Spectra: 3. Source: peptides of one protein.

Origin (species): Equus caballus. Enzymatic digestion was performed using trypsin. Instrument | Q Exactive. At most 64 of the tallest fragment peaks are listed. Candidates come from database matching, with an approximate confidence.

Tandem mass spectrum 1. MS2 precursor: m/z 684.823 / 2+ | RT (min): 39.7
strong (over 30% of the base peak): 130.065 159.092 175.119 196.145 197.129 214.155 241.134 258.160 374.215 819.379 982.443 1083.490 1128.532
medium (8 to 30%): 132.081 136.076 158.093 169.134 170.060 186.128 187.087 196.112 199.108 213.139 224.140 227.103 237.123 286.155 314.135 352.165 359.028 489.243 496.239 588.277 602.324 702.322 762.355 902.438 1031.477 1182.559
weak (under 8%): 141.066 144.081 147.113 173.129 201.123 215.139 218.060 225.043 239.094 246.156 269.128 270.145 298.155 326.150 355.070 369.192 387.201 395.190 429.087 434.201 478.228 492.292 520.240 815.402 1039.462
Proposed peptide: WVTYGC[Carbamidomethyl]LDQAR
Confidence in the match: confident, 99%
Matched peaks: 258.160 a2, 1083.490 y9, 159.092 W immonium, 374.215 y3, 819.379 y7, 175.119 y1, 982.443 y8, 136.076 Y immonium, 286.155 b2, 1182.559 y10, 489.243 y4, 762.355 y6, 602.324 y5, 158.093 y1-NH3, 387.201 b3, 369.192 b3-H2O, 246.156 y2, 201.123 int(VT), 218.060 int(GC[Carbamidomethyl]), 173.129 int(VT-CO)
Likely also present: QLPESLNSYYR, 2+, precursor 685.34. Ions: 588.277 y4, 702.322 y5, 815.402 y6, 902.438 y7, 1031.477 y8, 1128.532 y9

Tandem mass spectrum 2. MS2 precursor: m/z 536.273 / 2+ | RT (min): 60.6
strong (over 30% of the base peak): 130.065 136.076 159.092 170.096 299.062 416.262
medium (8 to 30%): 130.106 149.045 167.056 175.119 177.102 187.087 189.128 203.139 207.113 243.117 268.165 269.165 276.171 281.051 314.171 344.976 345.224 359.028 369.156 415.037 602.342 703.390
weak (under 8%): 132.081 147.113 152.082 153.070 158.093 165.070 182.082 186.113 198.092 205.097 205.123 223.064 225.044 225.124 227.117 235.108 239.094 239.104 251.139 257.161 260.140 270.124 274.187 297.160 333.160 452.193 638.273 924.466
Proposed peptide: [Gln->pyro-Glu]-QAWTWAAVR
Confidence in the match: confident, 99%
Matched peaks: 159.092 W immonium, 416.262 y4, 175.119 y1, 602.342 y5, 345.224 y3, 703.390 y6, 369.156 b3, 257.161 y2-NH3, 274.187 y2, 638.273 b5-H2O, 452.193 b4-H2O, 158.093 y1-NH3

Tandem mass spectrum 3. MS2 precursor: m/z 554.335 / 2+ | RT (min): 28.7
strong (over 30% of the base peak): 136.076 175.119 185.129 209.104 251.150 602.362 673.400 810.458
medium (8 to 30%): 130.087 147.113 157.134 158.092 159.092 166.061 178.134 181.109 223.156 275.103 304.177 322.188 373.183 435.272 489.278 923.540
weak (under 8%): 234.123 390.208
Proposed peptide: IAIHALVTNR
Confidence in the match: confident, 99%
Matched peaks: 673.400 y6, 602.362 y5, 810.458 y7, 209.104 int(HA), 185.129 b2, 175.119 y1, 251.150 int(IH), 157.134 a2, 322.188 int(AIH), 181.109 int(HA-CO), 489.278 y4, 223.156 int(IH-CO), 923.540 y8, 158.092 y1-NH3, 373.183 y3-NH3, 435.272 b4, 390.208 y3

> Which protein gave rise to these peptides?
ADAM metallopeptidase with thrombospondin type 1 motif 13 (ADAMTS13, A0A9L0SAN3).